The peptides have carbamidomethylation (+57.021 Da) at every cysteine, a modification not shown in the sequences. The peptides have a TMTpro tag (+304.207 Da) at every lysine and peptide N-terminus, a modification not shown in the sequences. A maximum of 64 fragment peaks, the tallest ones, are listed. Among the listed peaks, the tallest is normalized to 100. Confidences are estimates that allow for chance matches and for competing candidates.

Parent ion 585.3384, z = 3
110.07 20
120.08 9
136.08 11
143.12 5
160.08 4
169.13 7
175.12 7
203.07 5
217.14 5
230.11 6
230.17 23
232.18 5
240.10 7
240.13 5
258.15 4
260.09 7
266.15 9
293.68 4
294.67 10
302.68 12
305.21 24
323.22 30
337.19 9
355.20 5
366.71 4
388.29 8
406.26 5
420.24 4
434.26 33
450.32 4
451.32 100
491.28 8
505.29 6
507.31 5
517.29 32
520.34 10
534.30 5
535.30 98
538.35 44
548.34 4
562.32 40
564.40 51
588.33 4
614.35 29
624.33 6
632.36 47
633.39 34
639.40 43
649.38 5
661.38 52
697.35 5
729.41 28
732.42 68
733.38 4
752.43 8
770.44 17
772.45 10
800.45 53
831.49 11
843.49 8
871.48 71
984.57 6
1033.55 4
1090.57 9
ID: ETPPAALMTSK - 99%
Chemical formula: C65[13C]14H134N14[15N]4O23S
Share of listed intensity explained: 57%
Backbone bonds with an ion: 10 of 10
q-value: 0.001
Protein: Protein PRRC2A (Prrc2a, Q7TSC1)
Organism: Mus musculus
Residues the ladder does not order: none
Interpreted peaks: 240.13 = PAA internal | 266.15 = PPA internal | 305.21 = tag ion | 337.19 = PPAA internal | 406.26 = a1+ | 434.26 = b1+ | 451.32 = y1+ | 507.31 = a2+ | 517.29 = b2-H2O+ | 520.34 = y2-H2O+ | 535.30 = b2+ | 538.35 = y2+ | 614.35 = b3-H2O+ | 632.36 = b3+ | 639.40 = y3+ | 729.41 = b4+ | 752.43 = y4-H2O+ | 770.44 = y4+ | 772.45 = a5+ | 800.45 = b5+ | 843.49 = a6+ | 871.48 = b6+ | 984.57 = b7+

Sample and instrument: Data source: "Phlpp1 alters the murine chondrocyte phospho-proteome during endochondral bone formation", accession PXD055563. The sample material stems from Mus musculus. Sample details: material: chondrocytes; extract: total protein (unenriched); fraction: 07. Protease: trypsin. These spectra were measured on Orbitrap Fusion Lumos.